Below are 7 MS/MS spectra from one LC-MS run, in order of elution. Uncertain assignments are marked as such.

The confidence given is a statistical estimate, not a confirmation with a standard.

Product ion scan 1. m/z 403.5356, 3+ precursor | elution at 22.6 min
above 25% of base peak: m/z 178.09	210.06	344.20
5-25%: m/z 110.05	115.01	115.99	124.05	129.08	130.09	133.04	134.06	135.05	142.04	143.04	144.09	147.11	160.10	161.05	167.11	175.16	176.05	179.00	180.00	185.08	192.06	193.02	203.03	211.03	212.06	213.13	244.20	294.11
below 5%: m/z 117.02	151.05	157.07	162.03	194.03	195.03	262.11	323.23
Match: (+57.02)-HKDDSPDLPK
Reliability: very weak, 20%
Lower-ranked matches: H(+57.02)KDDSPDLPK [very weak, 5%]
The fragments leave the site open.
Observed mass: 1207.585 Da
Identified fragments (best match):
- Imm-H, 110.05
- y1-H2O, 129.08
- y1, 147.11
- a1, 167.11
- y2, 244.20
- b2, 323.23

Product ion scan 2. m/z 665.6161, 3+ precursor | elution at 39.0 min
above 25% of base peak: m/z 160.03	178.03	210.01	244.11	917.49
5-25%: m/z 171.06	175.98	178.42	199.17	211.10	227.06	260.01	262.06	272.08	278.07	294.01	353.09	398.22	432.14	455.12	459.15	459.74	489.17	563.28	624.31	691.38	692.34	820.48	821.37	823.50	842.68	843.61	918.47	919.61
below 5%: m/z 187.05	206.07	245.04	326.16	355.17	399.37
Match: (+57.02)-VDC(+57.02)GYPEVTPEQC(+57.02)NNR
Reliability: moderate, 70%
Lower-ranked matches: -
Observed mass: 1993.826 Da
Identified fragments:
- a2, 244.11
- b2, 272.08
- b3, 432.14
- b4, 489.17
- y4, 563.28
- y5, 691.38
- y5 13C, 692.34
- y6, 820.48
- y6 13C, 821.37
- y7, 917.49
- y7 13C, 918.47

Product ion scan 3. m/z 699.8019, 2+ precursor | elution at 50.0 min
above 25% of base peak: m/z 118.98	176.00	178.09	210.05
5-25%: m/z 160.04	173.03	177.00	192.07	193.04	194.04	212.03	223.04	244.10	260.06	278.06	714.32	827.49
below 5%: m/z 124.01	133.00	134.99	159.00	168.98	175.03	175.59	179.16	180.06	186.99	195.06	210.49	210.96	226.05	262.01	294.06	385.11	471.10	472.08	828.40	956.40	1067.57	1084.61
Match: (+43.01)-EAAQELC(+57.02)SEYR
Reliability: weak, 40%
Lower-ranked matches: -
Observed mass: 1397.589 Da
Identified fragments:
- b1, 173.03
- y1, 175.03
- b2-H2O, 226.05
- b2, 244.10
- y5, 714.32
- y7, 956.40
- y8-NH3, 1067.57
- y8, 1084.61

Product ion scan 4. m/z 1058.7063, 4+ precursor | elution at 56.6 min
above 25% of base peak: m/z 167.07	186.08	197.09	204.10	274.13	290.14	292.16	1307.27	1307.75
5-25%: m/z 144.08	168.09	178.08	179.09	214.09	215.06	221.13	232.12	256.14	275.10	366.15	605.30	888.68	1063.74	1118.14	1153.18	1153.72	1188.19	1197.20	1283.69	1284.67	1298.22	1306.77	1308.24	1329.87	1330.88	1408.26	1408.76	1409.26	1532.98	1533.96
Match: unidentified
Observed mass: 4230.796 Da

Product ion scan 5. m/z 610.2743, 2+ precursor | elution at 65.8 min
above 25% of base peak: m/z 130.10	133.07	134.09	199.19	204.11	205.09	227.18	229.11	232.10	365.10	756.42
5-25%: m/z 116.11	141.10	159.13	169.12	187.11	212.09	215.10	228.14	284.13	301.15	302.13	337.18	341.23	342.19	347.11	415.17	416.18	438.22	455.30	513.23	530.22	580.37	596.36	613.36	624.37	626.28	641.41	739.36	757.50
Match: LLNNWDVC(+57.02)AD
Reliability: very strong, 99%
Lower-ranked matches: -
Mass error: +0.1 ppm; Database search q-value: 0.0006; Observed mass: 1218.534 Da
Identified fragments:
- y1-H2O, 116.11
- y1, 134.09
- Imm-W, 159.13
- y2-H2O, 187.11
- a2, 199.19
- b2, 227.18
- b3, 341.23
- y3-H2O, 347.11
- y3, 365.10
- b4-NH3, 438.22
- b4, 455.30
- a5, 613.36
- b5-NH3, 624.37
- b5, 641.41
- b6-NH3, 739.36
- b6, 756.42
- b6 13C, 757.50

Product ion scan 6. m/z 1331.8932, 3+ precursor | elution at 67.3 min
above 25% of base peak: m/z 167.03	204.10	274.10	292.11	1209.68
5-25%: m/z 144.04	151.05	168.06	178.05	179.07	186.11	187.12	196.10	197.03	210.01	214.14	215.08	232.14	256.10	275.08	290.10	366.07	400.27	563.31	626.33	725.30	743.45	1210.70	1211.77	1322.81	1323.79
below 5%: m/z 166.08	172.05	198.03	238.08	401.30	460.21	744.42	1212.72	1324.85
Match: C(+57.02)ISGESVC(+57.02)TQHC(+57.02)PPLTC(+57.02)AQGEVAVQEPGSC(+57.02)C(+57.02)PTC(+57.02)R with an M+1 precursor
Reliability: weak, 40%
Lower-ranked matches: YQWVC(+57.02)EQNAVQC(+57.02)DNLTDQC(+57.02)EKMVC(+57.02)LC(+57.02)DQEAAK [very weak, 20%]
The fragments do not clearly separate these candidates.
Observed mass: 3992.658 Da (M+1 peak)
Identified fragments (best match):
- b2-H2O, 256.10
- b2, 274.10
- b4-H2O, 400.27
- b4-H2O 13C, 401.30

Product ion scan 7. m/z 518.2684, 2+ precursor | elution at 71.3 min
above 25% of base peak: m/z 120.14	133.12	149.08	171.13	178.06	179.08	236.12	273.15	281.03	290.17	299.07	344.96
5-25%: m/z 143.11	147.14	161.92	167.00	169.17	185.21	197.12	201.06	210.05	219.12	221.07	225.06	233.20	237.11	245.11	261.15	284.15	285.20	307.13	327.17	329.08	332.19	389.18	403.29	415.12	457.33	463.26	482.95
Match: VALFAAVGAGC(+57.02)
Reliability: very strong, 99%
Lower-ranked matches: -
Mass error: +0.3 ppm; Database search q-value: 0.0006; Observed mass: 1034.522 Da
Identified fragments:
- Imm-F, 120.14
- a2, 143.11
- b2, 171.13
- y1, 179.08
- y2, 236.12
- b3, 284.15
- y3, 307.13
- a4, 403.29
- y5, 463.26

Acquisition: For digestion, trypsin was used. Acquired with HCD fragmentation. Fragment masses are of low resolution, good to about 0.5 m/z.